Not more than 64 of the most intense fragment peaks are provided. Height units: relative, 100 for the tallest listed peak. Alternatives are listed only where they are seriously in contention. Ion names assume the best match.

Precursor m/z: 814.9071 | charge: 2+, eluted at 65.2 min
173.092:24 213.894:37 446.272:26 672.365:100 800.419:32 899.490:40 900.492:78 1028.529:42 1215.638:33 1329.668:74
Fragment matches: b(2) 173.092 | y(4) 446.272 | y(6) 672.365 | y(7) 800.419 | y(8) 899.490 | y(9) 1028.529
Possible identities:
* TAQNWEVQPEGLTR 90%
Molecular formula: C70H109N21O24; Monoisotopic mass: 1627.7954 Da; Cleavages seen: 6 of 13; Residues the ladder does not order: T1-A2, Q3-W5, P9-E10, G11-R14

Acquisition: The sample derives from Microbacterium sp. The proteins had been digested by trypsin. Note that the instrument was Q Exactive HF.